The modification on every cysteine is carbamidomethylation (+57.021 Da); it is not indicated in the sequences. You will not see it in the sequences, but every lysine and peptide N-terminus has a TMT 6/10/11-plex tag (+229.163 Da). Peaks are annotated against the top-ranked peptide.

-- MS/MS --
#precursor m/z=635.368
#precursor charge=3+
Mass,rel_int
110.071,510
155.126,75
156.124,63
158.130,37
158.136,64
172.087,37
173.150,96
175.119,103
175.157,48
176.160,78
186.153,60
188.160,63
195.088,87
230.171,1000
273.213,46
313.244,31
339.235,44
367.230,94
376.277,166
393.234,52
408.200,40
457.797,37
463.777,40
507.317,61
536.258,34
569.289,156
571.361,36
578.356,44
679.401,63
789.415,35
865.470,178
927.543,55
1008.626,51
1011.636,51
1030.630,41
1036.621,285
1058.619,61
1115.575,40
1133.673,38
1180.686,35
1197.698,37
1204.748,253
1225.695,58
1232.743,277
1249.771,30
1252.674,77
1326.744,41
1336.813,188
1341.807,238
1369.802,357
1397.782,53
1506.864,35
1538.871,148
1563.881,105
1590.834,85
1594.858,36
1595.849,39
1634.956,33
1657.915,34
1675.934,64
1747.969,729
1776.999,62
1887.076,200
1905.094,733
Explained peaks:
immonium H 110.071
cleaved tag 230.171
a1+ 339.235
b1+ 367.230
y1+ 376.277
b4++ 463.777
y2+ 507.317
b3+ 569.289
y3+ 578.356
y4+ 679.401
y6+ 865.470
a7+ 1197.698
b7+ 1225.695
b8+ 1326.744
b9+ 1397.782
Suggested sequence: HSDKIGETAMK 0.99
Modifications: only the fixed ones; Theoretical neutral mass: 1903.0806 Da; Share of listed intensity explained: 32%; Bond coverage: 8 of 10; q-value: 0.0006; Precursor neutral mass: 1903.082 Da

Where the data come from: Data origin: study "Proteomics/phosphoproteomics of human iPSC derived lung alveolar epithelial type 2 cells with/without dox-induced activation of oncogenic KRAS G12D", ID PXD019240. This one is from Homo sapiens. Sample conditions: strain: iPSC line with NKX2-1 GFP and SFTPC tdTomato reporters; material: iPSC-derived alveolar epithelial type 2 cells; genotype: doxycycline-inducible KRAS G12D in AAVS1; extract: whole proteome; tmt mix: doxycycline vs vehicle. Proteolysis: trypsin. The data come from Q Exactive HF-X. Charge deconvolution was applied to those fragments whose charge was readable.